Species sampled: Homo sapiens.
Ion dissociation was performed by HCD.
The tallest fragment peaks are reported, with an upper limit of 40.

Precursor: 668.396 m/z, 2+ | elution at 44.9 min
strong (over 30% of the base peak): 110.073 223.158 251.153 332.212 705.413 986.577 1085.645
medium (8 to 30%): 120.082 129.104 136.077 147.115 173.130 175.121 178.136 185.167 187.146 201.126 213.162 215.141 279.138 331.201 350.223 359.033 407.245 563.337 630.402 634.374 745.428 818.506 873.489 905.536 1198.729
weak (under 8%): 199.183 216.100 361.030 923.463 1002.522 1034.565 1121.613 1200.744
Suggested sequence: HLVLQDLQLTR (prob. 99%)
Chemical formula: C59H102N18O17
Matched intensity: 69%
Bonds covered: 7 of 10
Protein: E3 ubiquitin-protein ligase AMFR (AMFR, Q9UKV5)
Taxon: Homo sapiens
Peak identities:
- 110.07: imm. H
- 175.12: y1+
- 185.17: int LV-CO
- 187.15: int LT-CO
- 213.16: int LV
- 215.14: int LT
- 223.16: a2+
- 251.15: b2+
- 332.21: b3-H2O+
- 350.22: b3+
- 630.40: y5+
- 745.43: y6+
- 873.49: y7+
- 986.58: y8+
- 1085.65: y9+
- 1198.73: y10+
Apparently also in the isolation window: AGSSESIAAFIQR [z=2] - b3+ 216.10, y4+ 563.34, y5+ 634.37, y6+ 705.41, y8+ 905.54, y10+ 1121.61